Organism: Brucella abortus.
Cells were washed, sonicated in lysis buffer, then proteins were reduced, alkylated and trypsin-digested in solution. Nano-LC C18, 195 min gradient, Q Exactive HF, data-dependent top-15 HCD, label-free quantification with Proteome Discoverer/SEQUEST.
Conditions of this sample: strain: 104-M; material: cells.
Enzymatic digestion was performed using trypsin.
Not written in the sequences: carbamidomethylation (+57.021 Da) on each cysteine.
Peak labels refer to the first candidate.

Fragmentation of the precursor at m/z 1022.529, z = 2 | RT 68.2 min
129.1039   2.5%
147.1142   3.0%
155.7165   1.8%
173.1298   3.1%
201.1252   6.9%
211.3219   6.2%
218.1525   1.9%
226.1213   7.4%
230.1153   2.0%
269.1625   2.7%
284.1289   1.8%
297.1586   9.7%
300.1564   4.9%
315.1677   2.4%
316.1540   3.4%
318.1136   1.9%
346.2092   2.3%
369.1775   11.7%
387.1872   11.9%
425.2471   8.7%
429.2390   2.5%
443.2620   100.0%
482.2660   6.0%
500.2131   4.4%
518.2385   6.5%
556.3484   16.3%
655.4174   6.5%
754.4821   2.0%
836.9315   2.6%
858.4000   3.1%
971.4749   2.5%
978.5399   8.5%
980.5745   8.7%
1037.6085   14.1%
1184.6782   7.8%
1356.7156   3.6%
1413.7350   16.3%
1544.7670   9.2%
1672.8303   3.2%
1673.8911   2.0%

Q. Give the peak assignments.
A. y1 at 147.1142 | y2 at 218.1525 | y4 at 346.2092 | y5 at 443.2620 | y6 at 556.3484 | y7 at 655.4174 | y8 at 754.4821 | y10 at 980.5745 | y11 at 1037.6085 | y12 at 1184.6782 | y14 at 1356.7156 | y15 at 1413.7350 | y16 at 1544.7670 | b2 at 201.1252 | b4 at 429.2390 | y1-H2O at 129.1039 | b5-H2O at 482.2660 | a2 at 173.1298 | int PGA at 226.1213 | int PGAA at 297.1586 | int IDA at 300.1564 | int SID at 316.1540 | int DAM at 318.1136 | int SIDA at 387.1872

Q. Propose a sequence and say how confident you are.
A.
1. ISIDAMGGDFGPEVVIPGAAK 0.99

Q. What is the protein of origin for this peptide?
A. Phosphate acyltransferase (plsX, Q57DX5), residues 4 to 24.

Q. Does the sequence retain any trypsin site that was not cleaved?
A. It has none.

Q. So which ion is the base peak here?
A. Assignment for m/z 443.2620: y5, i.e. the last 5 residues (PGAAK), charge 1+.